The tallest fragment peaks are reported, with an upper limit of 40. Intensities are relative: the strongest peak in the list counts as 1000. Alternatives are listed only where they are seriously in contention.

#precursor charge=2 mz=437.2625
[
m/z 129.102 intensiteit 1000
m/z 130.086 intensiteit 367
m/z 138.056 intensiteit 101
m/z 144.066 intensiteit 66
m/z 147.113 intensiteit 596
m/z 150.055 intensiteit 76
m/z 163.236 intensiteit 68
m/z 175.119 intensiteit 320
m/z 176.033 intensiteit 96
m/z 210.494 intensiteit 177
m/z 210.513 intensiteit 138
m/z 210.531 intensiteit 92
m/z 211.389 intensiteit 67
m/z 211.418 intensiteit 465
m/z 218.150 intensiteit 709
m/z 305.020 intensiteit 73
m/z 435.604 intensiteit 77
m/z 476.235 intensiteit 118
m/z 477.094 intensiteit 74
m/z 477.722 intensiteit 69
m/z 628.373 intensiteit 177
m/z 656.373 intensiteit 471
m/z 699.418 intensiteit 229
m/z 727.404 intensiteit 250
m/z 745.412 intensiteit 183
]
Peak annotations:
147.113 y1
218.150 y2
476.235 y4
745.412 y6
656.373 b5
727.404 b6
129.102 y1-18
130.086 y1-17
628.373 a5
699.418 a6
Sequences that fit: {"KRLEEAK": 0.95}
Mods: none
Molecular formula: C37H68N12O12
Error: +2.8 ppm
Explained intensity: 68%
Cleavages seen: 4 of 6
Measured neutral mass: 872.510 Da
Residues whose order the peaks leave open: R2-L3

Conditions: Sample source (organism): Bacillus subtilis subsp. subtilis str. 168. Conditions of this sample: strain: 168. Enzymatic digestion was performed using trypsin. Acquired on Q Exactive.